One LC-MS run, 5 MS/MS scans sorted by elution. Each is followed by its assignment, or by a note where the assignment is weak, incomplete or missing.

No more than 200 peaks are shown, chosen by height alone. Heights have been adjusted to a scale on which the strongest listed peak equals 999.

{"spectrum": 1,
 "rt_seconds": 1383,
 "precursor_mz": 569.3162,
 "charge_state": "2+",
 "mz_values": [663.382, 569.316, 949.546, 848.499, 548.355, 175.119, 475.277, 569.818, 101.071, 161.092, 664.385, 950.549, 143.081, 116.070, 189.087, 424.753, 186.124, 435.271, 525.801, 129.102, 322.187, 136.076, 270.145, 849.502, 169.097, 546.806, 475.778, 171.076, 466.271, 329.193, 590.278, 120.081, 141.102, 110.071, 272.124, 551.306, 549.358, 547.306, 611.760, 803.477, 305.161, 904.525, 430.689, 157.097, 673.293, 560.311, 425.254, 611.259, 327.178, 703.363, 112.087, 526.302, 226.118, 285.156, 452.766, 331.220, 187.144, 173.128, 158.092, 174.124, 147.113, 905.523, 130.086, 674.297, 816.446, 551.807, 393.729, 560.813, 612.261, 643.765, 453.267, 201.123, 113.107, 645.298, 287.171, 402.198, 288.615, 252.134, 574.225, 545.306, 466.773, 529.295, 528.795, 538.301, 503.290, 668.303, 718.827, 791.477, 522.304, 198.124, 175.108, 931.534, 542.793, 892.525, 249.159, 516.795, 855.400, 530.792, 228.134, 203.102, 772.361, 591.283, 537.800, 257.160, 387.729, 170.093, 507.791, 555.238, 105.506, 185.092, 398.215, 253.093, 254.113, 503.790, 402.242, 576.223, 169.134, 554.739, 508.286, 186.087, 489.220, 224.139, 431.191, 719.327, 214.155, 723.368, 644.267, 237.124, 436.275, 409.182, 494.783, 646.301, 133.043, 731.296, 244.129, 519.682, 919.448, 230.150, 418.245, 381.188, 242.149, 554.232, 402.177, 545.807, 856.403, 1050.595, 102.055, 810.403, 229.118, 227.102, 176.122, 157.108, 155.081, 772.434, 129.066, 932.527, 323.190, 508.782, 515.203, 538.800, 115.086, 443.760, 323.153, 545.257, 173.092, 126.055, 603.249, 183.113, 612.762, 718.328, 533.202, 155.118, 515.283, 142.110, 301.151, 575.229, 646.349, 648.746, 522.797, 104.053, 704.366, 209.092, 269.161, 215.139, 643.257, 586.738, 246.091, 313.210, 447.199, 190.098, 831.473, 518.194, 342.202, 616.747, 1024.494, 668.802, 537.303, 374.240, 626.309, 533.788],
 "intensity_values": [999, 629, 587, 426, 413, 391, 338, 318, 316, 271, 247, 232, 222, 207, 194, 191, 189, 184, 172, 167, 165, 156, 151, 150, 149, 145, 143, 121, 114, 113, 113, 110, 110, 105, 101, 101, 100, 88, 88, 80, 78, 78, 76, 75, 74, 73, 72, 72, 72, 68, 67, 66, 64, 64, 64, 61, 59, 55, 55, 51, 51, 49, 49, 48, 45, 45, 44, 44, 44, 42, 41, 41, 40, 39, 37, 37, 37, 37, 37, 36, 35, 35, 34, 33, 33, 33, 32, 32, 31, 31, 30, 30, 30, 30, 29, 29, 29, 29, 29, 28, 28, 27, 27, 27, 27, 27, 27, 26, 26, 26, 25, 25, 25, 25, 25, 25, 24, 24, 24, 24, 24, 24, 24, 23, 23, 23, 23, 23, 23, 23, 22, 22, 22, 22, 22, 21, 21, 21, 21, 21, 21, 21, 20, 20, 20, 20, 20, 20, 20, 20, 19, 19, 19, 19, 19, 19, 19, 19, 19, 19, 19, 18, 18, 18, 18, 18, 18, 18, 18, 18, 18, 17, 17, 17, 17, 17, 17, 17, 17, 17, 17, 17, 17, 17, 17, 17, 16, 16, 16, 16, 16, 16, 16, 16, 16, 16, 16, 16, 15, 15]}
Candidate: STTK(cam)DLLFR
How sure: moderate, 75%
Measured neutral mass: 1136.618 Da
Peaks accounted for: 663.382 [y5], 569.316 [p^2], 949.546 [y7], 848.499 [y6], 548.355 [y4], 175.119 [y1], 475.277 [y7^2], 569.818 [p^2 M+1], 161.092 [a2], 664.385 [y5 M+1], 950.549 [y7 M+1], 189.087 [b2], 424.753 [y6^2], 435.271 [y3], 525.801 [y8^2], 322.187 [y2], 849.502 [y6 M+1], 475.778 [y7^2 M+1], 171.076 [b2-18], 466.271 [y7-18^2], 590.278 [b5], 120.081 [imm F], 272.124 [b3-18], 549.358 [y4 M+1], 305.161 [y2-17], 560.311 [p-18^2], 425.254 [y6^2 M+1], 703.363 [b6], 112.087 [imm R-17], 526.302 [y8^2 M+1], 158.092 [y1-17], 816.446 [b7], 560.813 [p-18^2 M+1], 201.123 [int DL-28], 287.171 [int TK(cam)], 402.198 [int TK(cam)D], 466.773 [y7-18^2 M+1], 175.108 [int TT-28], 931.534 [y7-18], 516.795 [y8-18^2], 203.102 [int TT], 591.283 [b5 M+1], 185.092 [int TT-18], 436.275 [y3 M+1], 418.245 [y3-17], 1050.595 [y8], 229.118 [int DL], 176.122 [y1 M+1], 157.108 [y1-18], 323.190 [y2 M+1], 515.283 [int TK(cam)DL], 301.151 [int K(cam)D], 646.349 [y5-17], 704.366 [b6 M+1], 269.161 [int TK(cam)-18], 831.473 [y6-17], 342.202 [int DLL]

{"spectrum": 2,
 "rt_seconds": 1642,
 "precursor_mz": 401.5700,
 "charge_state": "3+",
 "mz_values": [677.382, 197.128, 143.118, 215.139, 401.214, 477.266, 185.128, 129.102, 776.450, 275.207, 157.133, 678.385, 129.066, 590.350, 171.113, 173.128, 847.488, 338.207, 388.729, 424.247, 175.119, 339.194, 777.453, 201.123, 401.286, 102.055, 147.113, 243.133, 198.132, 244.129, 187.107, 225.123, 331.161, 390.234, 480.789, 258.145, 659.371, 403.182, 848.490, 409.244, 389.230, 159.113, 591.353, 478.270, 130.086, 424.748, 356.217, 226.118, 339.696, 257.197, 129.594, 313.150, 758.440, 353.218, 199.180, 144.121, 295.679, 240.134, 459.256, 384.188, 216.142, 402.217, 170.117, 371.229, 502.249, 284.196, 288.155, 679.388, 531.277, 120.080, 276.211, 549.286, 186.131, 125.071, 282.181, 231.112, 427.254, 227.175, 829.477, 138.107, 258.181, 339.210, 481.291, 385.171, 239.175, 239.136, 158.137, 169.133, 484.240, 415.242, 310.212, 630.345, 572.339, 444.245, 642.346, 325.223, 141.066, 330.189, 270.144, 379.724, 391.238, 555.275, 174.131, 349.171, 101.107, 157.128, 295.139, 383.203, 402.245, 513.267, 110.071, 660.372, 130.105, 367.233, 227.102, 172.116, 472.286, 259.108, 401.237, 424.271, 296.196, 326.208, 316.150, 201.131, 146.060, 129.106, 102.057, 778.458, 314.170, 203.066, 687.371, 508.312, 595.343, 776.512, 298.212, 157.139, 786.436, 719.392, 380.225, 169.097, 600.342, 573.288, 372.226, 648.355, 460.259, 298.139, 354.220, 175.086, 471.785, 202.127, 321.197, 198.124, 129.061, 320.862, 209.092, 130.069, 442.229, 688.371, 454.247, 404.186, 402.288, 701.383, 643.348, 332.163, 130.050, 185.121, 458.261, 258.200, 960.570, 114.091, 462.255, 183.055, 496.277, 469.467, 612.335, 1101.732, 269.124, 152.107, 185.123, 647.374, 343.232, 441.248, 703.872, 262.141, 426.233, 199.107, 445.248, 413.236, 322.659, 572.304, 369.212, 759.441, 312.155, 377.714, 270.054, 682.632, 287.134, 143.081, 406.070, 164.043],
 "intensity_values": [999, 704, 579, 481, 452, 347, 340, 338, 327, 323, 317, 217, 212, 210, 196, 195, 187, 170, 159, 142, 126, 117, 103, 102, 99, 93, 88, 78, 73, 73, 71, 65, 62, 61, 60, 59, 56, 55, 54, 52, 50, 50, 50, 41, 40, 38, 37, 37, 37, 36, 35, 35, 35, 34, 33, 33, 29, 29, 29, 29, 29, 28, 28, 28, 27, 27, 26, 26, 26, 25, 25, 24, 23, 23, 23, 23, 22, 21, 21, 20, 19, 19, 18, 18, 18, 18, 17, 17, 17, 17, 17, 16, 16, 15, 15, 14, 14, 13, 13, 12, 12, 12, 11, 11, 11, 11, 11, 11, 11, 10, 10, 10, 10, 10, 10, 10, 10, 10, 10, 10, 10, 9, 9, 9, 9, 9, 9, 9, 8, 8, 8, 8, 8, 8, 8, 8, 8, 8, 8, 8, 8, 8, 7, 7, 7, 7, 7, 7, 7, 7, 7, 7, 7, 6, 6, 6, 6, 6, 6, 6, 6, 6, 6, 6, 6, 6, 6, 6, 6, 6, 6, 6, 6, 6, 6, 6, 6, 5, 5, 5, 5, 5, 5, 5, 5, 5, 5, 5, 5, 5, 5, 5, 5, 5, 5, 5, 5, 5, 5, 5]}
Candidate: EILAVSLSDKK
How sure: very strong, 99%
Chemical formula: C53H95N13O18
Precursor error: -3.0 ppm
Measured neutral mass: 1201.688 Da
Peaks accounted for: 677.382 [y6], 143.118 [int AV-28], 215.139 [a2], 477.266 [y4], 185.128 [int LA], 129.102 [y1-18], 776.450 [y7], 275.207 [y2], 157.133 [int LA-28], 678.385 [y6 M+1], 590.350 [y5], 171.113 [int AV], 173.128 [int SL-28], 847.488 [y8], 338.207 [b3-18], 388.729 [y7^2], 424.247 [y8^2], 339.194 [y6^2], 777.453 [y7 M+1], 201.123 [int SL], 102.055 [a1], 147.113 [y1], 243.133 [b2], 244.129 [int DK], 187.107 [y3-17^2], 225.123 [b2-18], 331.161 [int SDK], 390.234 [y3], 480.789 [y9^2], 258.145 [int AVS], 659.371 [y6-18], 403.182 [int SLSD], 848.490 [y8 M+1], 409.244 [b4-18], 389.230 [y7^2 M+1], 591.353 [y5 M+1], 478.270 [y4 M+1], 130.086 [y1-17], 424.748 [y8^2 M+1], 356.217 [b3], 339.696 [y6^2 M+1], 257.197 [y2-18], 129.594 [y2-17^2], 313.150 [int SDK-18], 758.440 [y7-18], 199.180 [int IL-28], 144.121 [int AV-28 M+1], 295.679 [y5^2], 240.134 [int AVS-18], 459.256 [y4-18], 216.142 [a2 M+1], 371.229 [int LAVS], 284.196 [int LAV], 288.155 [int SLS], 679.388 [y6 M+2], 276.211 [y2 M+1], 186.131 [int LA M+1], 427.254 [b4], 227.175 [int IL], 829.477 [y8-18], 138.107 [y2^2], 258.181 [y2-17], 339.210 [b3-18 M+1], 481.291 [y9^2 M+1], 239.136 [y4^2], 158.137 [int LA-28 M+1], 415.242 [y8-18^2], 572.339 [y5-18], 444.245 [int LSDK], 330.189 [y6-18^2], 270.144 [int SLS-18], 379.724 [y7-18^2], 391.238 [y3 M+1], 174.131 [int SL-28 M+1], 101.107 [imm K], 660.372 [y6-18 M+1], 172.116 [int AV M+1], 316.150 [int LSD], 778.458 [y7 M+2], 203.066 [int SD], 508.312 [b5-18], 595.343 [b6-18], 298.212 [int ILA], 380.225 [y7-18^2 M+1], 372.226 [y3-18], 460.259 [y4-18 M+1], 298.139 [int LSD-18], 471.785 [y9-18^2], 202.127 [int SL M+1], 321.197 [y9^3 M+1], 320.862 [y9^3], 404.186 [int SLSD M+1], 332.163 [int SDK M+1], 258.200 [y2-18 M+1], 960.570 [y9], 445.248 [int LSDK M+1], 759.441 [y7-18 M+1]

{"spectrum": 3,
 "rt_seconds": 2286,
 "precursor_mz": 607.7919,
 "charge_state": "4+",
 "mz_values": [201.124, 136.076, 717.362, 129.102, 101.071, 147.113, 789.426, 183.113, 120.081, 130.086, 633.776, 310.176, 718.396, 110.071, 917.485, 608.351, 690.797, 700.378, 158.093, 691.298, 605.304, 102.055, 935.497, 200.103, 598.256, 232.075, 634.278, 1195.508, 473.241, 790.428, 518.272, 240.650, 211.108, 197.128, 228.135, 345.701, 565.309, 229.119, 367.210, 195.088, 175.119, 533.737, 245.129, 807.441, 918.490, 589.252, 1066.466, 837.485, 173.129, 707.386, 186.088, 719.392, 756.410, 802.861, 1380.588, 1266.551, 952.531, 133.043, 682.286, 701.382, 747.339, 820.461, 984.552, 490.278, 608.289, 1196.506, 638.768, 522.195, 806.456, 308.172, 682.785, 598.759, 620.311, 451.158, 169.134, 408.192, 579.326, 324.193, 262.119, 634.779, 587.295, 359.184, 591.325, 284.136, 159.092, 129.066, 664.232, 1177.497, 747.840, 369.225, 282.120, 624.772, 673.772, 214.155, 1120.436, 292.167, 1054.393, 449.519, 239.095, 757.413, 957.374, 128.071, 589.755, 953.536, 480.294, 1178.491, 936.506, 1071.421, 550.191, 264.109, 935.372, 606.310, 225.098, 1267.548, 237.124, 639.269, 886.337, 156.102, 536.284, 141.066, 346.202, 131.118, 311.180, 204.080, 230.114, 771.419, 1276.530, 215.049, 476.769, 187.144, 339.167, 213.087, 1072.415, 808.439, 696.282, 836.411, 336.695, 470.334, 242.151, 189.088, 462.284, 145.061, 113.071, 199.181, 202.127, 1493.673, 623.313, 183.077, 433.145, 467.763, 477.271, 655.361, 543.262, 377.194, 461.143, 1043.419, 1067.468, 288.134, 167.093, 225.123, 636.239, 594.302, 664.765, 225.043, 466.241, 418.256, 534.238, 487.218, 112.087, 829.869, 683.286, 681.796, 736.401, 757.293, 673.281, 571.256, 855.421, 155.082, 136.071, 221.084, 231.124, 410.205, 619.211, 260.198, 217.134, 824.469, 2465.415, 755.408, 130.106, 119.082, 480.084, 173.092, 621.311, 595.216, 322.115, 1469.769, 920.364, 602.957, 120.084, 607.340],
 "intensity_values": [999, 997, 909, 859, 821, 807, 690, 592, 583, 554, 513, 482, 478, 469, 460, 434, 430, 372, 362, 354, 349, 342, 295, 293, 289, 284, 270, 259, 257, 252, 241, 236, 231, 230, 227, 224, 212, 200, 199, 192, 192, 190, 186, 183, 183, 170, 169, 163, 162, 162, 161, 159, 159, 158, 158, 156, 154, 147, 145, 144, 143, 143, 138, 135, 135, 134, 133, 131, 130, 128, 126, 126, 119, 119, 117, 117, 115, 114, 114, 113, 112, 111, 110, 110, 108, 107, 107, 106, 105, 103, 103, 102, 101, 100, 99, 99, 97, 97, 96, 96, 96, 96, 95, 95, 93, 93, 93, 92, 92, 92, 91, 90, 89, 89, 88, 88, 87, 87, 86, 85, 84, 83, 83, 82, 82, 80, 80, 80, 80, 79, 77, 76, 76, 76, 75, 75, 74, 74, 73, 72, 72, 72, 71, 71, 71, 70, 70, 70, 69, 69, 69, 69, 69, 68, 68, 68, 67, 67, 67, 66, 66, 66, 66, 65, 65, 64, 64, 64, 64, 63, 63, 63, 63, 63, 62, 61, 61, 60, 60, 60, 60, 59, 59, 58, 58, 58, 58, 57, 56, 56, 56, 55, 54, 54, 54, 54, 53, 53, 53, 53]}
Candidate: EVLGHSIAQLNAEN(-nh3)DHPFYYK
How sure: moderate, 70%
Measured neutral mass: 2427.138 Da
Peaks accounted for: 201.124 [a2], 136.076 [imm Y], 717.362 [y5], 129.102 [y1-18], 101.071 [imm Q], 147.113 [y1], 789.426 [b8-18], 120.081 [imm F], 130.086 [y1-17], 633.776 [y10^2], 310.176 [y2], 718.396 [b7-18], 110.071 [imm H], 917.485 [b9-18], 690.797 [y11^2], 158.093 [int NA-28], 691.298 [y11^2 M+1], 605.304 [b6-18], 102.055 [a1], 935.497 [b9], 200.103 [int AQ], 598.256 [y9^2], 634.278 [y10^2 M+1], 1195.508 [y9], 473.241 [y3], 790.428 [b8-18 M+1], 518.272 [b5-18], 211.108 [b2-18], 228.135 [int LN], 229.119 [b2], 195.088 [int GH], 533.737 [y8^2], 245.129 [int PF], 807.441 [b8], 918.490 [b9-18 M+1], 589.252 [y9-18^2], 1066.466 [y8], 186.088 [int NA], 802.861 [y13-17^2], 1380.588 [y11], 1266.551 [y10], 682.286 [y11-17^2], 747.339 [y12^2], 1196.506 [y9 M+1], 308.172 [int LGH], 682.785 [y11-17^2 M+1], 598.759 [y9^2 M+1], 620.311 [y4], 408.192 [int PFY], 324.193 [b3-18], 634.779 [y10^2 M+2], 359.184 [y5^2], 1177.497 [y9-18], 747.840 [y12^2 M+1], 282.120 [int GHS], 624.772 [y10-18^2], 214.155 [int QL-28], 292.167 [y2-18], 589.755 [y9-18^2 M+1], 1178.491 [y9-18 M+1], 936.506 [b9 M+1], 264.109 [int GHS-18], 606.310 [b6-18 M+1], 225.098 [int HS], 1267.548 [y10 M+1], 237.124 [y3^2], 536.284 [b5], 311.180 [y2 M+1], 808.439 [b8 M+1], 242.151 [int QL], 202.127 [a2 M+1], 1493.673 [y12], 623.313 [b6], 1067.468 [y8 M+1], 167.093 [int GH-28], 534.238 [y8^2 M+1], 683.286 [y11-17^2 M+2], 681.796 [y11-18^2], 736.401 [b7], 571.256 [int PFYY], 217.134 [int PF-28], 130.106 [y1-18 M+1], 621.311 [y4 M+1]

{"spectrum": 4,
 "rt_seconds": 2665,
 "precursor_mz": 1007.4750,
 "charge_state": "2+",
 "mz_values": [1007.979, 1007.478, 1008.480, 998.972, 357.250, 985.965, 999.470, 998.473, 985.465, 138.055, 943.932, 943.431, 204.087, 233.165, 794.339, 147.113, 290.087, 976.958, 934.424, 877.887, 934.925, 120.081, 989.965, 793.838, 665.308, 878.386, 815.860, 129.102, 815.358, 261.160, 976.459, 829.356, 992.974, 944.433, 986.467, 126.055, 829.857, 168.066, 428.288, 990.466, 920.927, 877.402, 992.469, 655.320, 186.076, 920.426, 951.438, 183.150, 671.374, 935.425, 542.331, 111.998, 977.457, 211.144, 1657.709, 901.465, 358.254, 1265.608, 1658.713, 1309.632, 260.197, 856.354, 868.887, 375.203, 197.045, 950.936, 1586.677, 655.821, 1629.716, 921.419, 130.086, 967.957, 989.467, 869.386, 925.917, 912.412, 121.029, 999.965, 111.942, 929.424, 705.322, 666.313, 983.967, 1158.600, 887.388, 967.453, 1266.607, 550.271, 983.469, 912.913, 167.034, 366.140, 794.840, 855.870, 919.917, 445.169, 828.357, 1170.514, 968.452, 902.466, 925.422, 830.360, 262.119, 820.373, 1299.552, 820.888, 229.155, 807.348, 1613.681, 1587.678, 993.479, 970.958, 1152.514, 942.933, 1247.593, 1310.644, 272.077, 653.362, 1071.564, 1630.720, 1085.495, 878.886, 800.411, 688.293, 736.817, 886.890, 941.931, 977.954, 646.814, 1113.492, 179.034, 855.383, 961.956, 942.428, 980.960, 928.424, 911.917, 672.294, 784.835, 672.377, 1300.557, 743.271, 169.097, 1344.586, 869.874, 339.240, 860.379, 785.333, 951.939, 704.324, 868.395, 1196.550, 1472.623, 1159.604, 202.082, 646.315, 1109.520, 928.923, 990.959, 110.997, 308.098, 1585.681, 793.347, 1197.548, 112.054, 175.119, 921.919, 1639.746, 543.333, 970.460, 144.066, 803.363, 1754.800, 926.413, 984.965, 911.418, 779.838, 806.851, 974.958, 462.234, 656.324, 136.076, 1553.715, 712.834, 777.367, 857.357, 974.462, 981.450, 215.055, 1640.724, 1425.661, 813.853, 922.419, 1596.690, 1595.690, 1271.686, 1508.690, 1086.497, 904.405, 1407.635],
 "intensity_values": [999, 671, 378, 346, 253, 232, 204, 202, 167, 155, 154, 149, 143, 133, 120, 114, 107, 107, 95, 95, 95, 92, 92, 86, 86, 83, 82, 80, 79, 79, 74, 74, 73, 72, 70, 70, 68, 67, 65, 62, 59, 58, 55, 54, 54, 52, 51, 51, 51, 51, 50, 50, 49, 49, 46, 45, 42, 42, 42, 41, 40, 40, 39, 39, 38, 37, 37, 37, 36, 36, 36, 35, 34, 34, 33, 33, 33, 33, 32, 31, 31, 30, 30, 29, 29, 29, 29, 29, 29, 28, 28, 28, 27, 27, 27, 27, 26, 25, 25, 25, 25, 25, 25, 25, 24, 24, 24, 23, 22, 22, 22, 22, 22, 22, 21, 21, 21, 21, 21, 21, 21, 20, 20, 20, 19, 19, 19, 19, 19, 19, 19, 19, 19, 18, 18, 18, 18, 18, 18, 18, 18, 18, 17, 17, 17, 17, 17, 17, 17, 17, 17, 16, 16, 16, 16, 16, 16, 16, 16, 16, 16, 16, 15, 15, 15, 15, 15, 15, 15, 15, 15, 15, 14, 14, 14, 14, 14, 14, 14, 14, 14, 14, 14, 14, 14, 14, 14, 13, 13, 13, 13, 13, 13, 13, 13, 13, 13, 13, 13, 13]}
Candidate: unidentified
Measured neutral mass: 2012.935 Da

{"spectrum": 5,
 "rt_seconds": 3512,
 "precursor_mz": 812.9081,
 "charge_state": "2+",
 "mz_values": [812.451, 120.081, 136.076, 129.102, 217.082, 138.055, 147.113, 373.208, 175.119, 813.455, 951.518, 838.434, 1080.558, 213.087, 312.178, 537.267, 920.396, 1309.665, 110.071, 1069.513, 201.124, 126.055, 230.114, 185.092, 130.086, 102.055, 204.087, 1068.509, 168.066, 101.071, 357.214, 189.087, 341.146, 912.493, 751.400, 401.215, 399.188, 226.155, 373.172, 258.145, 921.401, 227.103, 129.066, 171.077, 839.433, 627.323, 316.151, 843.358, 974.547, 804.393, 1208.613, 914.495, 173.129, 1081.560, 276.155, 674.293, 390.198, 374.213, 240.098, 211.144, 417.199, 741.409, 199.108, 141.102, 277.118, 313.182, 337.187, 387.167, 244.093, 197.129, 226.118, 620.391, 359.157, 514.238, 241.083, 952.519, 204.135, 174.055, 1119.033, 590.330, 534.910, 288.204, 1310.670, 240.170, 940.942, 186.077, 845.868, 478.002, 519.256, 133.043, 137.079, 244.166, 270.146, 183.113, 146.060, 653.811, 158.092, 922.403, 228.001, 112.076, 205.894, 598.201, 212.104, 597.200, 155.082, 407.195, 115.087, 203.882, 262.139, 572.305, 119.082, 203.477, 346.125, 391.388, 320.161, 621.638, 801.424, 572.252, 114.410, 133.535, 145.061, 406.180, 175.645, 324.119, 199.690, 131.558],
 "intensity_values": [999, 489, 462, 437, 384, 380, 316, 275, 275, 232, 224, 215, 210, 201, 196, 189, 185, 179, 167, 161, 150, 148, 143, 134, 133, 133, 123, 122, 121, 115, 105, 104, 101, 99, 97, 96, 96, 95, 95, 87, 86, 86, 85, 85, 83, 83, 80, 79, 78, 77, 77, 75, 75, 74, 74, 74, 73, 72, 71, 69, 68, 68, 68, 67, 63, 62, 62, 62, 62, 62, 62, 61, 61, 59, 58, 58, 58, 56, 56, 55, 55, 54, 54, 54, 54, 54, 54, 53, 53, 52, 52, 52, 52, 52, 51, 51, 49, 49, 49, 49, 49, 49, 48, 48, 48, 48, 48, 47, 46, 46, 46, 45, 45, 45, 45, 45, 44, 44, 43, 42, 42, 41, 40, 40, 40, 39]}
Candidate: TDVTQQ(deam)LSTLFQDK
How sure: very strong, 98%
Chemical formula: C70H113N17O27
Precursor error: +1.5 ppm
Measured neutral mass: 1623.802 Da
Peaks accounted for: 120.081 [imm F], 129.102 [y1-18], 217.082 [b2], 147.113 [y1], 951.518 [y8], 838.434 [y7], 1080.558 [y9], 537.267 [y4], 1309.665 [y11], 130.086 [y1-17], 101.071 [imm Q], 189.087 [a2], 341.146 [int TQQ(deam)-18], 751.400 [y6], 399.188 [b4-18], 373.172 [y3-17], 839.433 [y7 M+1], 316.151 [b3], 804.393 [p-17^2], 1208.613 [y10], 1081.560 [y9 M+1], 674.293 [b6], 390.198 [y3], 417.199 [b4], 359.157 [int TQQ(deam)], 952.519 [y8 M+1], 1310.670 [y11 M+1], 519.256 [y4-18], 262.139 [y2]

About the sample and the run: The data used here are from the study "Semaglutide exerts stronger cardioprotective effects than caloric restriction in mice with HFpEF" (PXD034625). Taxonomy: Mus musculus. Experimental condition: material: blood plasma. Digestion protease: trypsin. Fragmentation by HCD.